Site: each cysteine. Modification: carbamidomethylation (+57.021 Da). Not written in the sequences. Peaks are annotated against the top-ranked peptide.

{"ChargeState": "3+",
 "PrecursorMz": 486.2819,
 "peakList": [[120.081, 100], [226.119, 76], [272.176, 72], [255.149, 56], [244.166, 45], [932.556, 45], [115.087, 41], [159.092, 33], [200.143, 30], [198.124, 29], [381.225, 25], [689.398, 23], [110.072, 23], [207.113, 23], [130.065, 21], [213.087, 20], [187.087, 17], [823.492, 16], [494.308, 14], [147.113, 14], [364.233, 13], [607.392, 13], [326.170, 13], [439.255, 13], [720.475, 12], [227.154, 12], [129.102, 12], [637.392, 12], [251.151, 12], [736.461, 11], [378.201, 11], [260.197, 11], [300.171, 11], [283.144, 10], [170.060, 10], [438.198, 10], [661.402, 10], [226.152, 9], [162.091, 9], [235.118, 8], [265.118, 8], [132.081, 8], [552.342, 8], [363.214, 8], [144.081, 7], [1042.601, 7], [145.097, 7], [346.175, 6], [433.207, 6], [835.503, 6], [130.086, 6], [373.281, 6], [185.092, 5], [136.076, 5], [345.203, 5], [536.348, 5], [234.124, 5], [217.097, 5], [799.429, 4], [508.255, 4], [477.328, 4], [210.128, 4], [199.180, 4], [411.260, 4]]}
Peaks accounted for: 147.11: y1 +K, 244.17: y2 +P, 381.23: y3 +H, 494.31: y4 +I, 607.39: y5 +L, 720.48: y6 +L, 835.50: y7 +D, 932.56: y8 +P, 300.17: b2 +WL, 129.10: y1-18, 130.09: y1-17, 363.21: y3-18, 1042.60: y9-18, 508.26: b4-17, 272.18: a2, 326.17: internal PDL, 364.23: internal LIH, 438.20: internal PQPD, 439.26: internal PDLL, 552.34: internal PDLLI, 689.40: internal PDLLIH, 110.07: imm. H, 159.09: imm. W
Likeliest peptide: WLPQPDLLIHPK
Confidence in the match: high, 99%
Elemental formula: C71H109N17O16
Monoisotopic mass: 1455.8238 Da
Error: +0.0 ppm
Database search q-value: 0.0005
Order not shown by the fragments: W1-L2, P3-Q4

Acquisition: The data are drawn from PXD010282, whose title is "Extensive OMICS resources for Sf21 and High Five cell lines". The study covers Spodoptera frugiperda and Trichoplusia ni. Proteolytic enzyme: trypsin. Fragments with a clear isotope pattern were recalculated as singly charged ions.